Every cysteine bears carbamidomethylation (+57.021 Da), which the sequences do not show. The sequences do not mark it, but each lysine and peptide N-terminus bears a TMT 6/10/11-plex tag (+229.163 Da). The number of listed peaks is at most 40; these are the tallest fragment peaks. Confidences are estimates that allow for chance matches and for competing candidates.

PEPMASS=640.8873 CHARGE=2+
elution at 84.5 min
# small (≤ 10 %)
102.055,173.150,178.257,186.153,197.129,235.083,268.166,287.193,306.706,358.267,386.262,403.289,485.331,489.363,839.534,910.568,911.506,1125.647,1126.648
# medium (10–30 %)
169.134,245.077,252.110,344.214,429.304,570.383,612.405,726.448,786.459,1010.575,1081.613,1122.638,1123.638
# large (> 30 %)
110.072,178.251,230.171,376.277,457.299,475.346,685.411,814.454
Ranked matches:
#1 GVW[+3.9949]SELK: 40%
#2 none of these: 60%
Observed mass: 1279.760 Da
Fragment assignments: 376.277 y_1 | 230.171 whole tag | 344.214 y_4-H2O++ | 287.193 b_1 | 386.262 b_2 | 489.363 y_2 | 102.055 imm. E | 358.267 a_2

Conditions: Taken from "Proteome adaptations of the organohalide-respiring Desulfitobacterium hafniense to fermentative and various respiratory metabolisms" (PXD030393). The material is from Desulfitobacterium hafniense DCB-2. Sample details: strain: DCB-2; material: cells; extract: OFF-Gel peptide fraction; fraction: 04. The peptides come from proteins digested with trypsin. The mass spectrometer used was Orbitrap Fusion Lumos, with HCD as the fragmentation method.